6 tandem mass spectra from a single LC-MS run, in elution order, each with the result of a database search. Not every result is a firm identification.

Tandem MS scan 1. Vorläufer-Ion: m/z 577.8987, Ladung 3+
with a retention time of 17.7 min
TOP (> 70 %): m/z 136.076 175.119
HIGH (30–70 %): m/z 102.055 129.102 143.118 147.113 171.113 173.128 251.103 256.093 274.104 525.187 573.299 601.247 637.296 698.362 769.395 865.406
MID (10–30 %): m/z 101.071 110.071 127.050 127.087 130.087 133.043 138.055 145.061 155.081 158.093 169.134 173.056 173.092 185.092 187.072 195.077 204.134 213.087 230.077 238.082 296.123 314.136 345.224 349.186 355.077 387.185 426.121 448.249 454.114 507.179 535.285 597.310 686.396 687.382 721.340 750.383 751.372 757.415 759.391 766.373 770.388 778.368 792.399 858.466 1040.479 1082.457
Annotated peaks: 175.119 -> y1 +R, 349.186 -> y3 +SS, 448.249 -> y4 +V, 535.285 -> y5 +S, 721.340 -> y7 +GE, 778.368 -> y8 +G, 865.406 -> y9 +S, 1082.457 -> y11 +GC[Carbamidomethyl], 173.056 -> b2 +DG, 230.077 -> b3 +G, 454.114 -> b5 +E[Cation:Al]A, 158.093 -> y1-NH3, 145.061 -> a2, 426.121 -> a5, 102.055 -> imm E, 133.043 -> imm C(cam)
Proposed peptide: DGGEAVPGC[Carbamidomethyl]SGGESVSSR, carrying an aluminium ion in place of three protons (+23.958 Da) at an undetermined site - 0.90
Protein match: Frustulin 3 (Fru3, B7FWP1)

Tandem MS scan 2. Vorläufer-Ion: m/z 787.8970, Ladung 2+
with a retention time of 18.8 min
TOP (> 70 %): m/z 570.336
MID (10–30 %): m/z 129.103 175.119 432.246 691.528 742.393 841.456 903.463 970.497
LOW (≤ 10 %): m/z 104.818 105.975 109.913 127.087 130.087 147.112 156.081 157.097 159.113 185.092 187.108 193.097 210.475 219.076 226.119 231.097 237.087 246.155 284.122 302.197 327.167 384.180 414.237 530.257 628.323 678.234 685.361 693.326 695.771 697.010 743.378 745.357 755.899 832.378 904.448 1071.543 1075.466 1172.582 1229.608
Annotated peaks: 175.119 -> y1 +R, 246.155 -> y2 +A, 570.336 -> y5 +PQV, 685.361 -> y6 +D, 742.393 -> y7 +G, 841.456 -> y8 +V, 970.497 -> y9 +E, 1071.543 -> y10 +T, 1172.582 -> y11 +T, 1229.608 -> y12 +G, 157.097 -> b2 +VG, 226.119 -> b3-H2O, 327.167 -> b4-H2O, 384.180 -> b5-H2O, 129.103 -> a2, 231.097 -> internal-TE
Proposed peptide: VGSTGTTEVGDPQVAR with an M+1 precursor - 0.99
Explained intensity: 60%
Bond coverage: 11 of 15
Protein match: Uncharacterized protein (PHATRDRAFT_33675, B7FTJ5)

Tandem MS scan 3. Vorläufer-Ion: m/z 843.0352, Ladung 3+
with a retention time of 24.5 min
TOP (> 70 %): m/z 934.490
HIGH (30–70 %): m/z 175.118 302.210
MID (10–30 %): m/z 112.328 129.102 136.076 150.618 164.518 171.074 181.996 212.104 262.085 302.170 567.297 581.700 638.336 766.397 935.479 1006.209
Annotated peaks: 175.118 -> y1 +R, 567.297 -> y5, 638.336 -> y6 +A, 766.397 -> y7 +Q, 934.490 -> y9 +PA, 262.085 -> a2, 212.104 -> internal-NP
Proposed peptide: C[Carbamidomethyl]ESM[Oxidation]GWEPGQTAQNPAQASPAHR with an M+1 precursor - 0.55

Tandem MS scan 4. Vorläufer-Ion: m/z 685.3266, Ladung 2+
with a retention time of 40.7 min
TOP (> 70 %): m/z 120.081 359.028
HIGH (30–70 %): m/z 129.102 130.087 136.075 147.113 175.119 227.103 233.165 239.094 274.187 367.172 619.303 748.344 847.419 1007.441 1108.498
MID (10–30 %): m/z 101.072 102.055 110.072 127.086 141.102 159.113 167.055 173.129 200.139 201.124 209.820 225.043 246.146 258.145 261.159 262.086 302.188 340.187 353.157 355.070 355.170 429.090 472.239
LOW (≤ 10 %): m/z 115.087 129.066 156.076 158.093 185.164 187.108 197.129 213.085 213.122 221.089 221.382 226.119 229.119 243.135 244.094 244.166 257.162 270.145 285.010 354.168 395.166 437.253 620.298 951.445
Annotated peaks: 175.119 -> y1 +R, 274.187 -> y2 +V, 619.303 -> y5 +SEE, 748.344 -> y6 +E, 847.419 -> y7 +V, 1007.441 -> y8 +C[Carbamidomethyl], 1108.498 -> y9 +T, 261.159 -> b2 +LF, 158.093 -> y1-NH3, 257.162 -> y2-NH3, 233.165 -> a2, 102.055 -> imm E, 120.081 -> imm F
Proposed peptide: LFTC[Carbamidomethyl]VESEEVR with an M+1 precursor - 0.99
Explained intensity: 36%
Bond coverage: 7 of 10
Protein match: HMG box domain-containing protein (PHATRDRAFT_49362, B7GAC7)

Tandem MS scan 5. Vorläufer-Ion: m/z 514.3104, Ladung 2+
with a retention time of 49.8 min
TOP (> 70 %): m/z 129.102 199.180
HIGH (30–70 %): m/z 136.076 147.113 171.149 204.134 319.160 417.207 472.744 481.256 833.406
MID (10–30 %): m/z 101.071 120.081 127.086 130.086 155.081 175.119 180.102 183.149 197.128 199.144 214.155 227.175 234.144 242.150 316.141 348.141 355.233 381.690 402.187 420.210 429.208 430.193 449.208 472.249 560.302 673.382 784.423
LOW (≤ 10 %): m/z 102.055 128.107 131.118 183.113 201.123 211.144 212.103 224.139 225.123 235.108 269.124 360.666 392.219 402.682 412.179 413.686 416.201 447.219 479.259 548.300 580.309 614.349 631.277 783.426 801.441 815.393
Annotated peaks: 147.113 -> y1 +K, 204.134 -> y2 +G, 319.160 -> y3 +N[Deamidated], 447.219 -> y4 +Q, 560.302 -> y5 +L, 673.382 -> y6 +L, 801.441 -> y7 +Q, 227.175 -> b2 +LI, 355.233 -> b3 +Q, 129.102 -> y1-H2O, 130.086 -> y1-NH3, 429.208 -> y4-H2O, 430.193 -> y4-NH3, 784.423 -> y7-NH3, 199.180 -> a2, 101.071 -> imm Q
Proposed peptide: LIQLLQN[Deamidated]GK - 0.99
Explained intensity: 41%
Bond coverage: 7 of 8
Protein match: EH domain-containing protein (PTTT1_LOCUS121, A0A8J9RY42)

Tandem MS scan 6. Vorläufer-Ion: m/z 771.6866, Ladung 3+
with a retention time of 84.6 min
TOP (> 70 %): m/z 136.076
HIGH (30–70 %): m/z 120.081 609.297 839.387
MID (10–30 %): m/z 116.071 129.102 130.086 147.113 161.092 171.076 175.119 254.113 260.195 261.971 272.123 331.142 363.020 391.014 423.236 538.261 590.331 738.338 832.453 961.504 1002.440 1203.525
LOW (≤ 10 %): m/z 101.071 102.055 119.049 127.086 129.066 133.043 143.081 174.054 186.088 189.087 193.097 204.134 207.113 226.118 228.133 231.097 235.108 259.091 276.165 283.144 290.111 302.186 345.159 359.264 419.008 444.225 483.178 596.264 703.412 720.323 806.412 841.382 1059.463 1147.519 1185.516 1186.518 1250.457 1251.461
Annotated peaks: 175.119 -> y1 +R, 276.165 -> y2 +T, 423.236 -> y3 +F, 538.261 -> y4 +D, 609.297 -> y5 +A, 738.338 -> y6 +E, 839.387 -> y7 +T, 1002.440 -> y8 +Y, 1059.463 -> y9 +G, 1203.525 -> y11 +GS, 129.066 -> b2 +GA, 186.088 -> b3 +G, 720.323 -> y6-H2O, 1185.516 -> y11-H2O, 841.382 -> y15-H2O++, 483.178 -> b6-NH3, 596.264 -> b7-NH3, 101.071 -> a2, 207.113 -> internal-SF-CO, 228.133 -> internal-NI, 231.097 -> internal-TE, 235.108 -> internal-SF, 102.055 -> imm E, 120.081 -> imm F, 136.076 -> imm Y, 1186.518 -> y11-H2O isotope
Proposed peptide: GAGAENIVSFYGSGYTEADFTR with an M+1 precursor - 0.90 or GAGAEN[Deamidated]IVSFYGSGYTEADFTR - 0.05
Explained intensity: 50%
Bond coverage: 12 of 21
Protein match: Uncharacterized protein (PTTT1_LOCUS31259, A0A8J9SQ49)

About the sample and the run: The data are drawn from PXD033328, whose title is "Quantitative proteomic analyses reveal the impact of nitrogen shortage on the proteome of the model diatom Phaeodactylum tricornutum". The sample derives from Phaeodactylum tricornutum. Sample details: strain: Pt1 CCMP2561; material: cells; time: 7 days. Peptides were produced with trypsin as the protease. Instrument used: Q Exactive HF. Fragmentation used: HCD.